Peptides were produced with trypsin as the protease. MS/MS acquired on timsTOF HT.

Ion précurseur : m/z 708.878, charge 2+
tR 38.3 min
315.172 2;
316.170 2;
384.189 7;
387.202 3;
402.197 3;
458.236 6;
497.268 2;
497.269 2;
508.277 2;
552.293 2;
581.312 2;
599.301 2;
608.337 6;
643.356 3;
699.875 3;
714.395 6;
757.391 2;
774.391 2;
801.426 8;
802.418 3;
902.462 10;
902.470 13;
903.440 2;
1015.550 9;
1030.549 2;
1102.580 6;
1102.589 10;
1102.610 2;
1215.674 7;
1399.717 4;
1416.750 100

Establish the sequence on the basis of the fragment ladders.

With a charge of 2+, the precursor at m/z 708.878 amounts to 1415.741 Da as a neutral molecule.

For the y series, read from the C-terminus and start from water plus a proton (19.018):
y 387.202: +368.184 = a gap that this step does not resolve
y 458.236: +71.034 = A
y 643.356: +185.120 = K(+57.02)
y 714.395: +71.039 = A
y 801.426: +87.031 = S
y 902.470: +101.044 = T
y 1015.550: +113.080 = L/I
y 1102.589: +87.039 = S
y 1215.674: +113.085 = L/I
Gap from the last y ion to MH+: 201.07 = a gap that may be N + S (this step gives no order)

Starting from a proton (1.007), the b series reads from the N-terminus:
b 315.172: +314.165 = a gap that may be K + W (this step gives no order)
b 402.197: +87.025 = S
b 774.391: +372.194 = a gap that this step does not resolve
b 1030.549: +256.158 = a gap that may be K + Q (this step gives no order)
The whole peptide (MH+ - H2O) lies 368.19 above the last b ion, matching a gap that this step does not resolve

These steps get as far as <201.07>LSLTSAK(cam)A<368.184>, leaving the gaps open. Each L may be isoleucine.

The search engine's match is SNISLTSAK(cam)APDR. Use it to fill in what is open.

201.07 = SN (calculated 201.075)
368.184 = PDR (calculated 368.181)
The whole peptide comes to 1415.737 Da, against 1415.741 measured.

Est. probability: 90%
Ion assignments: b3 315.172, b4-H2O 384.189, y3 387.202, b4 402.197, y4 458.236, b5-H2O 497.269, y9++ 508.277, b6-NH3 599.301, y11++ 608.337, y5 643.356, p-H2O++ 699.875, y6 714.395, b8 774.391, y7 801.426, y8 902.470, y9 1015.550, b10 1030.549, y10 1102.589, y11 1215.674, p 1416.750